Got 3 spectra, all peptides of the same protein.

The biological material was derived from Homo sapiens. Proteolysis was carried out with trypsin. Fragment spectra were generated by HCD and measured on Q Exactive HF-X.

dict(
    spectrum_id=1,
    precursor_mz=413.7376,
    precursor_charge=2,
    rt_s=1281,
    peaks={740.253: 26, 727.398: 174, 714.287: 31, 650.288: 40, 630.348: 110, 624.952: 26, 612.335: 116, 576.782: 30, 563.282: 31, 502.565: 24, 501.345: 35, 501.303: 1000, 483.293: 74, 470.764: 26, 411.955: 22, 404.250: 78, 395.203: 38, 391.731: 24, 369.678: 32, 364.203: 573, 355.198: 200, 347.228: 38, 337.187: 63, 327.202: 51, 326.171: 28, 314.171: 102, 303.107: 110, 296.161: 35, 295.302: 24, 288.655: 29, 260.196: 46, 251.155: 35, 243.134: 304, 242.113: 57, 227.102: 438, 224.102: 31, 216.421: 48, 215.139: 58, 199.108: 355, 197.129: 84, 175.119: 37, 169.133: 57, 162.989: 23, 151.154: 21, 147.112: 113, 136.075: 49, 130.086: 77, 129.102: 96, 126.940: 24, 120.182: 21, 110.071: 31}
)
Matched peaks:
147.112 y1 +K
260.196 y2 +I
347.228 y3 +S
404.250 y4 +G
501.303 y5 +P
251.155 y5++
630.348 y6 +E
727.398 y7 +P
364.203 y7++
197.129 b2 +VP
326.171 b3 +E
129.102 y1-H2O
130.086 y1-NH3
483.293 y5-H2O
612.335 y6-H2O
355.198 y7-H2O++
169.133 a2
199.108 int PE-CO
224.102 int PGS-H2O
227.102 int PE
242.113 int PGS
Candidate peptides:
1) VPEPGSIK (prob. 99%)

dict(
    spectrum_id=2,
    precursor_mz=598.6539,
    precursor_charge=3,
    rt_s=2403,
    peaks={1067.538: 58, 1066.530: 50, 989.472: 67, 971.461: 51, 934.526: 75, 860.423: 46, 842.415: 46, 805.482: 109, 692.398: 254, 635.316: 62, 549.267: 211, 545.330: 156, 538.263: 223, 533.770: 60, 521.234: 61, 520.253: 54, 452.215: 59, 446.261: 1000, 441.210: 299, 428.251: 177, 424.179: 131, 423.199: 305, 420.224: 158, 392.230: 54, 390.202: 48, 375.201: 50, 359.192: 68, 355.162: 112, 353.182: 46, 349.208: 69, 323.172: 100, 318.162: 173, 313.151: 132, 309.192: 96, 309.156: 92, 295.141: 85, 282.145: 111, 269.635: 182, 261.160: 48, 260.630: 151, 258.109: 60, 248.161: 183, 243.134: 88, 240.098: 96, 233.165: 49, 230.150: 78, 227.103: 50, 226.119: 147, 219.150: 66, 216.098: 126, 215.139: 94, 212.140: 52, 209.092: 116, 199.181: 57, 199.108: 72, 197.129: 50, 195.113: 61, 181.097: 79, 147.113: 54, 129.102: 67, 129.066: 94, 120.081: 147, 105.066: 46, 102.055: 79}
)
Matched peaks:
147.113 y1 +K
248.161 y2 +T
349.208 y3 +T
446.261 y4 +P
545.330 y5 +V
692.398 y6 +F
805.482 y7 +I
934.526 y8 +E
226.119 b2 +QP
313.151 b3 +S
441.210 b4 +Q
538.263 b5 +P
635.316 b6 +P
860.423 b8 +PQ
989.472 b9 +E
129.102 y1-H2O
230.150 y2-H2O
428.251 y4-H2O
209.092 b2-NH3
295.141 b3-H2O
423.199 b4-H2O
424.179 b4-NH3
520.253 b5-H2O
521.234 b5-NH3
842.415 b8-H2O
971.461 b9-H2O
181.097 int PT-H2O
195.113 int PP
197.129 int VP
199.108 int PT
215.139 int EI-CO
216.098 int SQ
233.165 int IF-CO
240.098 int QE-H2O
243.134 int EI
258.109 int QE
261.160 int IF
323.172 int QPP
355.162 int PQE
390.202 int EIF
420.224 int QPPP
452.215 int PPQE
549.267 int PPPQE
102.055 imm. E
120.081 imm. F
Candidate peptides:
1) QPSQPPPQEIFVPTTK (prob. 99%)

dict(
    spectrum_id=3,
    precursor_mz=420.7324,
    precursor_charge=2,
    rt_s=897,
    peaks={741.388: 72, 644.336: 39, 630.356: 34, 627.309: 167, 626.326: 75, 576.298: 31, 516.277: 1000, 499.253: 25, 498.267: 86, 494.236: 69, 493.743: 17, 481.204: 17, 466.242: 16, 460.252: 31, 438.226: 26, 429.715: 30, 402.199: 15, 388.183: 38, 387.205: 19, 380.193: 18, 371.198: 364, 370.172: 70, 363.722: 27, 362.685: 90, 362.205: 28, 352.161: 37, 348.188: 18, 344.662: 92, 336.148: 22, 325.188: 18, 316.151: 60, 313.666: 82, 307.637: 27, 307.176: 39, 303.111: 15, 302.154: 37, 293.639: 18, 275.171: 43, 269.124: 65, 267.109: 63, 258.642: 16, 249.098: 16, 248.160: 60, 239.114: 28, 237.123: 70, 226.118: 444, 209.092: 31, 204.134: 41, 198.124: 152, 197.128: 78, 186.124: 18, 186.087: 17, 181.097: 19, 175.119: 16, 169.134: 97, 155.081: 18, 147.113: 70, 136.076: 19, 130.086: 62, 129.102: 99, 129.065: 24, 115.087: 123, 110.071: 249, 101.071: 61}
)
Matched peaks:
147.113 y1 +K
248.160 y2 +T
362.205 y3 +N
516.277 y5 +PG
258.642 y5++
644.336 y6 +Q
741.388 y7 +P
371.198 y7++
197.128 b2 +VP
325.188 b3 +Q
129.102 y1-H2O
130.086 y1-NH3
402.199 y4-NH3
498.267 y5-H2O
499.253 y5-NH3
626.326 y6-H2O
627.309 y6-NH3
313.666 y6-H2O++
362.685 y7-NH3++
307.176 b3-H2O
169.134 a2
155.081 int PG
198.124 int PQ-CO
226.118 int PQ
269.124 int PGN
370.172 int PGNT
380.193 int PQPG
494.236 int PQPGN
101.071 imm. Q
Candidate peptides:
1) VPQPGNTK (prob. 99%)

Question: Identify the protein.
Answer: Small proline-rich protein 3 (SPRR3, Q9UBC9).

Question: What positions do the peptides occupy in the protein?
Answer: QPSQPPPQEIFVPTTK (23-38), VPQPGNTK (45-52), VPEPGSIK (109-116).

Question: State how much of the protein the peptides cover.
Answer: Covered: 32 of 169 residues = 19%.